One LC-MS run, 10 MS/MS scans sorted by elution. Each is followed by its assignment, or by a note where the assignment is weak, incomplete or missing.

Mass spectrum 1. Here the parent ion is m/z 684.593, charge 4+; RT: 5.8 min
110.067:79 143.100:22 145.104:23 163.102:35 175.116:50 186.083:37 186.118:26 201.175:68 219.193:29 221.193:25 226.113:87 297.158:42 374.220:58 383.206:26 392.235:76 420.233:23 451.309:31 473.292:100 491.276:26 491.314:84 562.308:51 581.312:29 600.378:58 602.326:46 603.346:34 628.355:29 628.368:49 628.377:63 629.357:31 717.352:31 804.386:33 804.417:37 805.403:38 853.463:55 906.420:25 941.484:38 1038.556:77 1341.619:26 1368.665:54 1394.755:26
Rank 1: [+304.2054]-SVHPQANVAADASQNHSDEGLQR, 90%
Modifications: an iTRAQ 8-plex tag on the N-terminus
Fragment ions:
ion	m/z
y1	175.116
y4	473.292
y5	602.326
y6	717.352
y7	804.386
y12	1341.619
y17++	906.420
b2	491.314
b3	628.368
b7	1038.556
b11	1394.755
a3	600.378
internal PQA	297.158

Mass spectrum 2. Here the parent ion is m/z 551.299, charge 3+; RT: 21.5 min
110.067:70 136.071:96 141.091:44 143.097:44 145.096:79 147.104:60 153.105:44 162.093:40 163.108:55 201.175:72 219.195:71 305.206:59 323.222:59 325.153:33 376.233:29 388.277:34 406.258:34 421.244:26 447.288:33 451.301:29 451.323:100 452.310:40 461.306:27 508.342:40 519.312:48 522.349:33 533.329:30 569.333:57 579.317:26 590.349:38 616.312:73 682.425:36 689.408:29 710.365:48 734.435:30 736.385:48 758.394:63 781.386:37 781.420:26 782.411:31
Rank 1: [+304.2054]-FEEAIAAPESQR, 55%
Fragment ions:
ion	m/z
y5	616.312
y7	758.394
b3	710.365

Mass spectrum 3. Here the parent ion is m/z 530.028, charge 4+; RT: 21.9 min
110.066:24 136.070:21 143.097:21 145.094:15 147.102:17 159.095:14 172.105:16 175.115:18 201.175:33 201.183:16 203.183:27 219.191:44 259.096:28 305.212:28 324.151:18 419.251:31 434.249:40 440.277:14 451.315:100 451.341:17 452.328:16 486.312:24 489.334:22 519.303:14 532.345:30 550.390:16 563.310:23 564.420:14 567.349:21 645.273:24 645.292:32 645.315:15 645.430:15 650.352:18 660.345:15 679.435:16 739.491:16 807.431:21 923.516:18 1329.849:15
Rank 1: [+304.2054]-YVQNNPPELIPEEDR, 60%
Fragment ions:
ion	m/z
y5	645.292
b2	567.349
a1	440.277
intact tag	305.212

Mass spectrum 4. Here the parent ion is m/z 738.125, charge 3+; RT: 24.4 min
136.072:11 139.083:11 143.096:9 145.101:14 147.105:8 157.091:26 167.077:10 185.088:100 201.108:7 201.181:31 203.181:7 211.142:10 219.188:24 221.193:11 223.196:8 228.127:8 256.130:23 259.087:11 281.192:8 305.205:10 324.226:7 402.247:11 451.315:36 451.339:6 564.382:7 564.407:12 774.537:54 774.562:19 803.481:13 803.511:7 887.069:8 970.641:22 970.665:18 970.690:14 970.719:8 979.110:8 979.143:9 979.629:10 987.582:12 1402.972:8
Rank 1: [+42.0106]-AAAPSPSSVK[+304.2054]PVPLLK[+304.2054], 99%
Modifications: acetylation on the N-terminus, an iTRAQ 8-plex tag on K10 and an iTRAQ 8-plex tag on K16
Fragment ions:
ion	m/z
y1	451.315
y2	564.407
y4	774.537
y6	970.665
y7	1402.972
y11++	887.069
y13++	979.110
b2	185.088
b3	256.130
internal PL	211.142
internal PLL	324.226

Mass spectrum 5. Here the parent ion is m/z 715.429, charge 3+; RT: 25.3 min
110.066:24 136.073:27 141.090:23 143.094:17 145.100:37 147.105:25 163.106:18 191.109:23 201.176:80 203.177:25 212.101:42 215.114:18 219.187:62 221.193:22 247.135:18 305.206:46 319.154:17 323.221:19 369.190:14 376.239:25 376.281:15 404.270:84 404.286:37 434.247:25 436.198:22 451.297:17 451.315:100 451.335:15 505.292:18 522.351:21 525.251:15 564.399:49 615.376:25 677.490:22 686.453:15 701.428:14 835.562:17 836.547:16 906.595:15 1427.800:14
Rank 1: [+304.2054]-VPNVPGGAGGGAASALLK[+304.2054], 90%
Modifications: an iTRAQ 8-plex tag on the N-terminus and an iTRAQ 8-plex tag on K18
Fragment ions:
ion	m/z
y1	451.315
y2	564.399
y3	677.490
y5	835.562
y6	906.595
b1	404.286
b3	615.376
a1	376.281
internal PGG	212.101

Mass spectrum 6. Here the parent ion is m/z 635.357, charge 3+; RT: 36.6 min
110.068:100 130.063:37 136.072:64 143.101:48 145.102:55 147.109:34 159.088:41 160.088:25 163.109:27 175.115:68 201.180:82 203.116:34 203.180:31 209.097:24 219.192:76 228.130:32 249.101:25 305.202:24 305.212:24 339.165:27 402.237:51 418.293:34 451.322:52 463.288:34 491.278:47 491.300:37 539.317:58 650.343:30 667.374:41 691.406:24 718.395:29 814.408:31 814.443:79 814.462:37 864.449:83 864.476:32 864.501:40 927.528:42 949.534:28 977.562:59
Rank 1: [+304.2054]-WSGTAGLLFQHAGVR, 90%
Modifications: an iTRAQ 8-plex tag on the N-terminus
Fragment ions:
ion	m/z
y5	539.317
y6	667.374
y7	814.443
y8	927.528
b1	491.300
y6-NH3	650.343
b4-H2O	718.395

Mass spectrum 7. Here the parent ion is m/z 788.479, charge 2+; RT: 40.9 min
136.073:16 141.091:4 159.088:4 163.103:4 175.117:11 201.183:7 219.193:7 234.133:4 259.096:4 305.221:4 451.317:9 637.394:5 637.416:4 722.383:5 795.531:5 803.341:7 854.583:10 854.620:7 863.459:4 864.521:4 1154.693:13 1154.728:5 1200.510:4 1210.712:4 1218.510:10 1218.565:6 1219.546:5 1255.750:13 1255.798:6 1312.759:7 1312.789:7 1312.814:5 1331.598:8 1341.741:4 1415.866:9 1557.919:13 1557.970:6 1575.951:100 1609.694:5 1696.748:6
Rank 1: [+304.2054]-SENSLNIILIR, 60%
Fragment ions:
ion	m/z
y1	175.117
y7	854.583

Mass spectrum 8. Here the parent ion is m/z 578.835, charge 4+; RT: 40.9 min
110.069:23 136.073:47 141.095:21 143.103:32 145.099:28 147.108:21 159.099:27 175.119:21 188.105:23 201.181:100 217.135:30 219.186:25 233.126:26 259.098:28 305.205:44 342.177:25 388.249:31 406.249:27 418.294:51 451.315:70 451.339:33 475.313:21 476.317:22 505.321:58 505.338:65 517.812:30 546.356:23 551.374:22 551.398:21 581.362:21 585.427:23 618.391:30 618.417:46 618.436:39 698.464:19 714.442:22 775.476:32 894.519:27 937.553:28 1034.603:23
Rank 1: [+304.2054]-TVLFEAGQAGPPFLEK[+304.2054], 90%
Modifications: an iTRAQ 8-plex tag on the N-terminus and an iTRAQ 8-plex tag on K16
Fragment ions:
ion	m/z
y1	451.315
y5	937.553
y6	1034.603
y6++	517.812
b2	505.321
b3	618.417
b5	894.519
internal PPF	342.177

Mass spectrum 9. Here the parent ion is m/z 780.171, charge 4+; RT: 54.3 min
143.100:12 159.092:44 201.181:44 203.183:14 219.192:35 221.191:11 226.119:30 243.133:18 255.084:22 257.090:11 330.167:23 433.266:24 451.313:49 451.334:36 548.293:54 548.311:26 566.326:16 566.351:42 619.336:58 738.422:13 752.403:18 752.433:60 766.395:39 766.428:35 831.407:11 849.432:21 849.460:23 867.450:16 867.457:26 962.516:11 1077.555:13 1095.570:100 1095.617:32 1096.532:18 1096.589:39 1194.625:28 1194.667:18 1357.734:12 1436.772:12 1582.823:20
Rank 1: [+304.2054]-QDAFTLDVLEVPQGSGSGFIWDK[+304.2054], 99%
Modifications: an iTRAQ 8-plex tag on the N-terminus and an iTRAQ 8-plex tag on K23
Fragment ions:
ion	m/z
y1	451.313
y2	566.351
y3	752.433
y12	1582.823
y15++	962.516
b1	433.266
b2	548.293
b3	619.336
b4	766.395
b5	867.450
b7	1095.570
b8	1194.625
b10	1436.772
b5-H2O	849.432
b7-H2O	1077.555
internal PQ	226.119
internal LE	243.133
internal TLD	330.167
immonium W	159.092

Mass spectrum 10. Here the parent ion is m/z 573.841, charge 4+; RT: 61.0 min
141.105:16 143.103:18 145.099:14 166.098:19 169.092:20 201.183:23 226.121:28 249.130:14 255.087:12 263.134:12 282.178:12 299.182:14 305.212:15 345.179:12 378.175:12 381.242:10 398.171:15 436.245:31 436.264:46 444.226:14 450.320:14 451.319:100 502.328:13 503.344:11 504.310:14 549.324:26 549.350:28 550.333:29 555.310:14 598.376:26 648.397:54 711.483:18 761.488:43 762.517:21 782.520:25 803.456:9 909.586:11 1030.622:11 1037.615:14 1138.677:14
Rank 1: [+304.2054]-MLVLFETPAGFALFK[+304.2054], 99%
Modifications: an iTRAQ 8-plex tag on the N-terminus and an iTRAQ 8-plex tag on K15
Fragment ions:
ion	m/z
y1	451.319
y2	598.376
y3	711.483
y4	782.520
b1	436.245
b3	648.397
b4	761.488
b6	1037.615
internal PAG	226.121
internal PAGFA	444.226
intact tag	305.212

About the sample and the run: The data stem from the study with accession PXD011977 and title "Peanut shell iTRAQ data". The origin of the sample is Arachis hypogaea. The sample: run type: fraction series; material: shell; extract: high-pH reversed-phase peptide fraction; itraq channels: mixed treatment conditions. Proteins were proteolysed with trypsin. The experiment used TripleTOF 5600 as its mass spectrometer.